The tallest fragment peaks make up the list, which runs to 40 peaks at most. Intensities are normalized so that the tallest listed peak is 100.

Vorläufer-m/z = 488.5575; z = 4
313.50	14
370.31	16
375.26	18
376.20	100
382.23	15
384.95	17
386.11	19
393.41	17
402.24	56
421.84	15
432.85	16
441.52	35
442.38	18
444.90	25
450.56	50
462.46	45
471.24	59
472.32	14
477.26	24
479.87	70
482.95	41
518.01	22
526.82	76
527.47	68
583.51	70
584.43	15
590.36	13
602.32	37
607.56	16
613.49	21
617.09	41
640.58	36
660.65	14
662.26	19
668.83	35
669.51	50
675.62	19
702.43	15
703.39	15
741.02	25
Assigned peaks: 370.31 -> y4++, 376.20 -> y1, 450.56 -> b7++ or b11+++, 462.46 -> y6++, 471.24 -> b2, 472.32 -> b2 M+1, 526.82 -> y7++, 583.51 -> y8++, 602.32 -> y3, 613.49 -> y13+++, 640.58 -> y9++, 668.83 -> y10++, 675.62 -> b11++, 741.02 -> y12++
Candidate sequences:
#1 LK[TMT6plex]GSGNLEAIHIIK[TMT6plex] - 0.99
Modified residues: a TMT 6/10/11-plex tag on K2 and a TMT 6/10/11-plex tag on K14
Elemental formula: C83[13C]8H157N21[15N]2O23
Theoretical neutral mass: 1950.2032 Da
Mass error: -1.2 ppm
Share of listed intensity explained: 47%
Bonds covered: 10 of 13
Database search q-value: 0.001
Protein match: T-complex protein 1 subunit beta (CCT2, P78371)
Location: 190-203

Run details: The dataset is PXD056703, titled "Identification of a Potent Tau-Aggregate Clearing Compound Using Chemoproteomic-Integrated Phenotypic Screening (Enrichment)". Sample origin: Homo sapiens. Chemoproteomic target identification for a tau-aggregate clearing compound: SH-SY5Y cells were treated with photoaffinity/alkyne probe compounds with or without excess competitor compound, and probe-labelled proteins were enriched and quantified by TMT multiplexing. The study aims to find the protein targets (e.g. ER thioredoxin-domain proteins) that mediate tau aggregate clearance. Sample conditions: strain: SH-SY5Y; material: cell lysate; extract: streptavidin enrichment of probe-labelled proteins. Peptides were generated by digestion with trypsin. Acquisition: CID on Orbitrap Fusion Lumos. Fragment tolerance: 0.5 m/z.